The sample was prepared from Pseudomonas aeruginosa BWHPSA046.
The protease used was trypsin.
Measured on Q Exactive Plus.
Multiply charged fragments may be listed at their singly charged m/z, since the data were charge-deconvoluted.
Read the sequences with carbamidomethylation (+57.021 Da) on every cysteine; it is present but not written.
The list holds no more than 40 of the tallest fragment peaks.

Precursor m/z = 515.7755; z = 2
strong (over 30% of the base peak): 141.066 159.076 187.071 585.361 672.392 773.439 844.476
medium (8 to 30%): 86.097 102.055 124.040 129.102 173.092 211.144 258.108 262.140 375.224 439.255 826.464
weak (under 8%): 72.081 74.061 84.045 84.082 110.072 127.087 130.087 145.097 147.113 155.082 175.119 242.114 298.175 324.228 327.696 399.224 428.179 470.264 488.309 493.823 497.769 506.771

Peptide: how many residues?
Number of residues: 10.

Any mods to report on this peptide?
No, there is none to report.

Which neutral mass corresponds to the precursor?
That works out to 1029.536 Da: (m/z − 1.00728) × 2.

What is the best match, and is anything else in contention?
GEATSPLIDK, 99%

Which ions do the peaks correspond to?
y1: 147.11
y2: 262.14
y3: 375.22
y4: 488.31
y5: 585.36
y6: 672.39
y7: 773.44
y8: 844.48
b2: 187.07
b3: 258.11
y1-H2O: 129.10
y1-NH3: 130.09
y6-H2O++: 327.70
y8-H2O: 826.46
b5-H2O: 428.18
a2: 159.08
precursor-H2O++: 506.77
int(AT-CO): 145.10
int(AT-H2O): 155.08
int(AT): 173.09
int(PL): 211.14
int(SPL): 298.18
int(PLI): 324.23
int(TSPL): 399.22
int(PLID): 439.26
imm T: 74.06
imm E-H2O: 84.05
imm K-NH3: 84.08
imm L/I: 86.10
imm E: 102.06

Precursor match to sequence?
The m/z calculates to 515.7744, so the error is +2.1 ppm.

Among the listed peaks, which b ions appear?
b2 and b3.